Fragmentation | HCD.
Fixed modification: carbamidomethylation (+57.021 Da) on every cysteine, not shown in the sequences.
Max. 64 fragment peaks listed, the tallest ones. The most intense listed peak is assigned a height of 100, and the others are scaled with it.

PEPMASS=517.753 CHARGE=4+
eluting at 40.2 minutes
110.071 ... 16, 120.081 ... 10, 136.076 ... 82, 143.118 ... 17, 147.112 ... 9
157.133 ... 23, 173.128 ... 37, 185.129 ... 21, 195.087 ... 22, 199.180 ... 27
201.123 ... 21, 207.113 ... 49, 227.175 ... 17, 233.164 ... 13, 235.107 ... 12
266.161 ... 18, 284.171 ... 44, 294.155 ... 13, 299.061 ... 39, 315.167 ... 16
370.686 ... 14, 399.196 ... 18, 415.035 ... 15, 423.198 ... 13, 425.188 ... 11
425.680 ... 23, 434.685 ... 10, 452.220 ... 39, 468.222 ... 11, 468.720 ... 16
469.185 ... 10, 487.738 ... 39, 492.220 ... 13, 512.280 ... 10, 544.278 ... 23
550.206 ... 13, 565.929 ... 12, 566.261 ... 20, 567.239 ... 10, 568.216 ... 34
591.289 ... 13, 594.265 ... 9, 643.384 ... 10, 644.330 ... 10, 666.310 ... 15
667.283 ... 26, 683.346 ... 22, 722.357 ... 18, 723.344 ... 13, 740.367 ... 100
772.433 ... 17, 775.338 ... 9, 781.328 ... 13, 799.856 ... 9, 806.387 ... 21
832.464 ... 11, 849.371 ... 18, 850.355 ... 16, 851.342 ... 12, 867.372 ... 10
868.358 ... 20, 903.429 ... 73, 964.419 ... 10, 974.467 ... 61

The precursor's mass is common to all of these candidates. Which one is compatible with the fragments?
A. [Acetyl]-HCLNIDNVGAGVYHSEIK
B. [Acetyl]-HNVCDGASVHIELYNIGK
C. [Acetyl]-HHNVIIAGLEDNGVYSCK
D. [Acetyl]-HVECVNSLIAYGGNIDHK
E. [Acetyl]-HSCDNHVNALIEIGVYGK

D, i.e. [Acetyl]-HVECVNSLIAYGGNIDHK. Matched b and y ions: 2 for A, 2 for B, 1 for C, 18 for D and 1 for E.

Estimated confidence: almost certain
Assigned peaks:
mz,ion
110.071,immonium H
136.076,immonium Y
147.112,y1
157.133,int. IA-CO
173.128,int. SL-CO
185.129,int. IA
199.180,int. LI-CO
201.123,int. SL
207.113,int. AY-CO
227.175,int. LI
235.107,int. AY
266.161,y2-H2O
284.171,y2
315.167,int. NSL
370.686,y7 2+
399.196,y3
425.680,b7-H2O 2+
434.685,b7 2+
452.220,y8 2+
487.738,y9 2+
512.280,y4
544.278,y10 2+
550.206,b4-H2O
568.216,b4
644.330,y12 2+
667.283,b5
683.346,y6
722.357,y7-H2O
723.344,y7-NH3
740.367,y7
781.328,b6
850.355,b7-H2O
868.358,b7
903.429,y8
964.419,b8-NH3
974.467,y9